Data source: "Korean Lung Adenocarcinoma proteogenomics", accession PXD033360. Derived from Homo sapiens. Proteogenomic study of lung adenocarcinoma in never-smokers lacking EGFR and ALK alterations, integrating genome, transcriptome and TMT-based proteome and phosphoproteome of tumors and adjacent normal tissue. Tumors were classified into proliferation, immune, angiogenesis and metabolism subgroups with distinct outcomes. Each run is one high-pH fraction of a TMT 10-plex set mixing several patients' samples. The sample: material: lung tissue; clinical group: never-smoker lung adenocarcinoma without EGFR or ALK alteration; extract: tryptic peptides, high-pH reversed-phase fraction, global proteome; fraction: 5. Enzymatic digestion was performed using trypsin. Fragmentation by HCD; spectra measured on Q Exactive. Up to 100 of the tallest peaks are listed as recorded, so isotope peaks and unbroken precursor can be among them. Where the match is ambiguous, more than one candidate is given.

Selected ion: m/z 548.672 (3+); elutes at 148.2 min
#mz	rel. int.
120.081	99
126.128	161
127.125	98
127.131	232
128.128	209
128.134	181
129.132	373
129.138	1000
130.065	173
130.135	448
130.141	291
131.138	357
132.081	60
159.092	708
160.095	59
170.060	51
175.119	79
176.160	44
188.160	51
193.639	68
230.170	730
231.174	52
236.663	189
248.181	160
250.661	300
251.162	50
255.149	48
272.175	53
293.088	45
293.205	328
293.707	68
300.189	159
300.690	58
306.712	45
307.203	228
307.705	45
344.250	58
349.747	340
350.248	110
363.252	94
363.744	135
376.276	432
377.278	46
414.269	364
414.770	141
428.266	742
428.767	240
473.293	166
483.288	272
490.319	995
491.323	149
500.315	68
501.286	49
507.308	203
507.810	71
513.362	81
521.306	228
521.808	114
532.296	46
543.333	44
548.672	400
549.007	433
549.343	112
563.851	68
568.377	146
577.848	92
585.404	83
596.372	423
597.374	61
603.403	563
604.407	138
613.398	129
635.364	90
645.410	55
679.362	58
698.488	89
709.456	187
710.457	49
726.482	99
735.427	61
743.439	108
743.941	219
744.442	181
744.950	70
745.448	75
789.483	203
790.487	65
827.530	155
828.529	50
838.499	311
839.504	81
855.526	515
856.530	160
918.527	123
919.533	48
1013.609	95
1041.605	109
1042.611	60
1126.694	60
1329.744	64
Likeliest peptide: (tmt)-RNLIEWLNK(tmt) [99%]
Theoretical neutral mass: 1642.9925 Da
Share of listed intensity explained: 77%
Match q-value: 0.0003
Source protein: Carboxymethylenebutenolidase homolog (CMBL, Q96DG6)
Residues: 235-243
Precursor neutral mass: 1642.994 Da
Order not fixed by the main ion series: none
Peak annotations: tag reporter 129.138 | y(2) 490.319 | b(5)++ 428.266 | intact tag 230.170 | W immonium 159.092 | y(3) 603.403 | b(5) 855.526 | tag reporter 130.135 | parent+++ isotope 549.007 | y(1) 376.276 | b(3)-NH3 596.372 | parent+++ 548.672 | tag reporter 129.132 | tag reporter 131.138 | b(5)-NH3 838.499 | b(2)++ 250.661 | tag reporter 130.141 | b(2)-NH3 483.288 | b(5)++ isotope 428.767 | tag reporter 127.131 | b(6)++ 521.306 | b(3)++ 307.203 | tag reporter 128.128 | y(4) 789.483 | y(6)-H2O++ 507.308 | b(4)-NH3 709.456 | tag reporter 128.134 | y(2)-NH3 473.293 | tag reporter 126.128 | b(5) isotope 856.530 | a(5) 827.530 | y(2) isotope 491.323 | y(3) isotope 604.407 | b(4)++ 363.744 | b(3) 613.398 | y(5) 918.527 | b(6)++ isotope 521.808 | parent+++ 2nd isotope 549.343 | b(6) 1041.605 | b(4) 726.482 | tag reporter 127.125 | a(6) 1013.609 | b(7)++ 577.848 | a(4) 698.488 | a(3) 585.404 | b(5)-NH3 isotope 839.504 | y(6)-H2O++ isotope 507.810 | b(2) 500.315 | b(1)++ 193.639 | y(4) isotope 790.487 | b(3)-NH3 isotope 597.374 | b(6) isotope 1042.611 | W immonium isotope 160.095 | intact tag isotope 231.174 | b(2)++ isotope 251.162 | a(5) isotope 828.529 | b(4)-NH3 isotope 710.457 | y(5) isotope 919.533 | y(1) isotope 377.278 | b(3)++ isotope 307.705